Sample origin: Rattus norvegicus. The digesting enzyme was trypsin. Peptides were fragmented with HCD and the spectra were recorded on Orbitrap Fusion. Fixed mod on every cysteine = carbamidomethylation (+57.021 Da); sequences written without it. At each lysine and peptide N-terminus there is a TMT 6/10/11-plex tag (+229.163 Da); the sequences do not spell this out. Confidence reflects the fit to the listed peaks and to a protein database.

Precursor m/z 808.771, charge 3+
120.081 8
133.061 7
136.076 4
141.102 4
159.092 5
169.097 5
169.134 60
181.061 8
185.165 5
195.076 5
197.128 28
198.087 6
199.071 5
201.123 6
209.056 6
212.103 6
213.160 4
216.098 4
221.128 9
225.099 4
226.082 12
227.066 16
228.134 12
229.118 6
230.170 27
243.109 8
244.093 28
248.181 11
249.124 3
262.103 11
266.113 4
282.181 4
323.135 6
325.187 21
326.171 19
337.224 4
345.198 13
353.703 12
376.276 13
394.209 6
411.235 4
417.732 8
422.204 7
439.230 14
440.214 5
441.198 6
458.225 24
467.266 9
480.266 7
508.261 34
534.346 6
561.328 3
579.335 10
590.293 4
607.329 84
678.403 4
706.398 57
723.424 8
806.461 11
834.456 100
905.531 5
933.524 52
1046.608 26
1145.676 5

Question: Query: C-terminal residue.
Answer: Residue: asparagine (N).

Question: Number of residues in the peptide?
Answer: 20 amino acid residues.

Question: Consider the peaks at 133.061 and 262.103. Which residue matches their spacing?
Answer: The spacing comes out at 129.042. That corresponds to glutamate (E), residue mass 129.043.

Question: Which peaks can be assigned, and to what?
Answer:
133.061	y1+
136.076	imm. Y
141.102	int PA-CO
169.097	int PA
169.134	int PV-CO
185.165	int VI-CO
197.128	int PV
198.087	int SQ-H2O
201.123	int VE-CO
212.103	int NP
213.160	int VI
216.098	int SQ
228.134	int VQ
229.118	int VE
230.170	intact tag
243.109	int QN
244.093	y2-H2O+
262.103	y2+
325.187	int QPV
326.171	int PVE
345.198	b1+
439.230	int PVQN
440.214	y4-H2O+
441.198	y4-NH3+
458.225	y4+
480.266	a2+
508.261	b2+
579.335	a3+
607.329	b3+
678.403	a4+
706.398	b4+
806.461	a5+
834.456	b5+
905.531	a6+
933.524	b6+
1046.608	b7+
1145.676	b8+

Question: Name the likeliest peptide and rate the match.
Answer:
  DYVVQVIVSQPVQNPAPVEN	firm, 99%

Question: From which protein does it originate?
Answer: Ubiquitin domain containing 2 (Ubtd2, F1LVF9), residues 227 to 246.

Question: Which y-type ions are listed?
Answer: y1, y2 and y4.